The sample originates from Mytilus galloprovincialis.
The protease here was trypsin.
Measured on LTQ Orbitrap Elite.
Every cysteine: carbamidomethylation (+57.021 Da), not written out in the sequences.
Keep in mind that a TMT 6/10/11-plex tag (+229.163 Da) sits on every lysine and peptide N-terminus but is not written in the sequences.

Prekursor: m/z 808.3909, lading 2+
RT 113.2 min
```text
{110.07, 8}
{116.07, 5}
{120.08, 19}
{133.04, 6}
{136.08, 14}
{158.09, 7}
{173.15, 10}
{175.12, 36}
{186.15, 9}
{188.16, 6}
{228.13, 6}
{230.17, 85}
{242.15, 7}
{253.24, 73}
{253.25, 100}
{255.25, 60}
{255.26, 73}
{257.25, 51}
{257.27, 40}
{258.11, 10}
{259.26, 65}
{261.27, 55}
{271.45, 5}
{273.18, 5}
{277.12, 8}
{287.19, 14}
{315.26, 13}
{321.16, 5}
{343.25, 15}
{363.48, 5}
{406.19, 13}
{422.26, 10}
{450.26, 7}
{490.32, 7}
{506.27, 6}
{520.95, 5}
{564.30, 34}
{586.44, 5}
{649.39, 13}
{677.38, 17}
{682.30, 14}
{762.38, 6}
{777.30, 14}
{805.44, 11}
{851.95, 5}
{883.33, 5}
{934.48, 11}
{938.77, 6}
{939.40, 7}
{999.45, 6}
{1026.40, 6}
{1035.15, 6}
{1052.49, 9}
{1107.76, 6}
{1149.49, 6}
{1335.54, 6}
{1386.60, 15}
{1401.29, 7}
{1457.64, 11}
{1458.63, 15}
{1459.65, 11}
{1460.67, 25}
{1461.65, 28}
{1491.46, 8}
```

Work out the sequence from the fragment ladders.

Precursor m/z 808.3909 at 2+ works out to 1614.767 Da neutral mass.

y ladder, read from the C-terminal end, beginning with water plus a proton (19.018):
y1 175.12: +156.10 = R
y3 406.19: +231.07 = possibly A + C(+57.02) (order not shown)
y5 682.30: +276.11 = possibly E + F (order not shown)
y7 939.40: +257.10 = possibly A + W, or C(+57.02) + P, or E + Q (order not shown)
y8 1052.49: +113.09 = L/I
MH+ - last y ion: 563.28 = an unassigned stretch

b ions read from the N-terminal end; the starting point is a proton (1.007):
b1 287.19: +286.18 = G with the terminal +229.16
b2 450.26: +163.07 = Y
b3 564.30: +114.04 = N
b4 677.38: +113.08 = L/I
b5 805.44: +128.06 = Q
b6 934.48: +129.04 = E

That gives GYNLQE<gap 276.11><gap 231.07>R; these steps do not settle the rest. Mass does not tell L from I, so L stands for either.

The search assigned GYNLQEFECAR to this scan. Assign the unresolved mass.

Gap 276.11 -> FE (276.111)
Gap 231.07 -> C[+57.0215]A (231.068)
The whole peptide comes to 1614.766 Da, against 1614.767 measured.

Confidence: 99%
Peak assignments: 175.12 y1, 406.19 y3, 682.30 y5, 939.40 y7, 1052.49 y8, 287.19 b1, 450.26 b2, 564.30 b3, 677.38 b4, 805.44 b5, 934.48 b6, 158.09 y1-NH3, 1149.49 y9-NH3, 422.26 a2, 649.39 a4, 120.08 imm. F, 133.04 imm. C(cam), 136.08 imm. Y, 230.17 cleaved tag